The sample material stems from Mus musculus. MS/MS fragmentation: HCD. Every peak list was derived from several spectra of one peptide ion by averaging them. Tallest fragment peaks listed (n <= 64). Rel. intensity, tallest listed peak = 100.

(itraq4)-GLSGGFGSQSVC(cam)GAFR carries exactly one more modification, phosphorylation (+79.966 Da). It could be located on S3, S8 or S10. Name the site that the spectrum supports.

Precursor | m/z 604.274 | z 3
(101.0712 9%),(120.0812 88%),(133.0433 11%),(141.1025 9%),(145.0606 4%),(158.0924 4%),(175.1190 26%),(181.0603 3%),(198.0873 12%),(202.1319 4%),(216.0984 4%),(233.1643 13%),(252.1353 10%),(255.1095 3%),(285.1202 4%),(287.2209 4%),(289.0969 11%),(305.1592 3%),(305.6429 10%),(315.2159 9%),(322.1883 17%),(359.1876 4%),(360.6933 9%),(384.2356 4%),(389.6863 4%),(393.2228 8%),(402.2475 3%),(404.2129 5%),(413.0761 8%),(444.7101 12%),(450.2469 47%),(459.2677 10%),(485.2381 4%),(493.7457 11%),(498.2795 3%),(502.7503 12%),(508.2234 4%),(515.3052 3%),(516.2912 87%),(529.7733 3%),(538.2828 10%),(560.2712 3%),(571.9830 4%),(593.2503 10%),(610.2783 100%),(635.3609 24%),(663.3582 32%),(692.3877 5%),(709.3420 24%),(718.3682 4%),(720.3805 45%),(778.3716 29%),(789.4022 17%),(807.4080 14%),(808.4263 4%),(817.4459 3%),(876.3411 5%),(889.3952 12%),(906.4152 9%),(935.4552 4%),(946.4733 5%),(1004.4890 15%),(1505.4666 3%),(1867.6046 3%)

The residue carrying it is S10: (itraq4)-GLSGGFGSQS(ph)VC(cam)GAFR. Ion(s) b8 at 807.4080 and y7 at 876.3411: match for S10, no match for S8. A fit to b5 at 516.2912, b6 at 663.3582 and b7 at 720.3805 is obtained with S10 and not with S3.

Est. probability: 0.99
Fragment assignments:
y1 +R: 175.12
y2 +F: 322.19
y3 +A: 393.22
y4 +G: 450.25
y5 +C(cam): 610.28
y5^2: 305.64
y6 +V: 709.34
y7 +S(ph): 876.34
b1 +(itraq4)-G: 202.13
b2 +L: 315.22
b3 +S: 402.25
b4 +G: 459.27
b5 +G: 516.29
b6 +F: 663.36
b7 +G: 720.38
b8 +S: 807.41
y1-NH3: 158.09
y2-NH3: 305.16
y5-NH3: 593.25
y7-H3PO4: 778.37
y7-H3PO4^2: 389.69
y8-H3PO4: 906.42
b3-H2O: 384.24
b5-H2O: 498.28
b8-H2O: 789.40
b10-H3PO4: 1004.49
a2: 287.22
a6: 635.36
a7: 692.39
SG internal: 145.06
SQ-H2O internal: 198.09
SQ internal: 216.10
C(cam)GA internal: 289.10
immonium Q: 101.07
immonium F: 120.08
immonium C(cam): 133.04